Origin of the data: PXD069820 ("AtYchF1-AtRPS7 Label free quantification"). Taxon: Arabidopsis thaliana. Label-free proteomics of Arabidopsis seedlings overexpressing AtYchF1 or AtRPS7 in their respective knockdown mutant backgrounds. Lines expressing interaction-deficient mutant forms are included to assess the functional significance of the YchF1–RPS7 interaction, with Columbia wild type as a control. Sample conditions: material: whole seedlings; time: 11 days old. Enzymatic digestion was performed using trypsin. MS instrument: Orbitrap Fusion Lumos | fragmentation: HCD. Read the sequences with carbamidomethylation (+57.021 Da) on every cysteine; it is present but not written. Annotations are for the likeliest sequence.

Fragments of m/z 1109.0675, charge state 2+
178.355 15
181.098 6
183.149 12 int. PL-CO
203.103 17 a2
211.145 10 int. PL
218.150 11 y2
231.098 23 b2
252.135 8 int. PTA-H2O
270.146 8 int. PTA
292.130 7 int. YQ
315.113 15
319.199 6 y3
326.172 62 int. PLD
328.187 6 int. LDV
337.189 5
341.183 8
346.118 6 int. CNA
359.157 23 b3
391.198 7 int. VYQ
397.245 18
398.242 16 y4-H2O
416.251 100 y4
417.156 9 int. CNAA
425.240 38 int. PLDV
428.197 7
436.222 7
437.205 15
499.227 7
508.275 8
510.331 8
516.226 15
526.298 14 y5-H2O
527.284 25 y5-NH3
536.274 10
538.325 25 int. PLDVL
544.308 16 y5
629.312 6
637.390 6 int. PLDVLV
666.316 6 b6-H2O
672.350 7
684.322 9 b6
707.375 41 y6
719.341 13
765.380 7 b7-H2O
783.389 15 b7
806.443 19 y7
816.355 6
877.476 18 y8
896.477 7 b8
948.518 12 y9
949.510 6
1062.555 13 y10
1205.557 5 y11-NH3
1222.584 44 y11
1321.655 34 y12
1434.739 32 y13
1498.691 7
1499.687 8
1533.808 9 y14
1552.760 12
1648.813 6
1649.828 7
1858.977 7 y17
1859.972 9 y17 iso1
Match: TEQPLDVLVCNAAVYQPTAK (0.99)
PTMs: only the fixed ones | Precursor error: +2.6 ppm | Cleavages seen: 15 of 19 | Precursor neutral mass: 2216.120 Da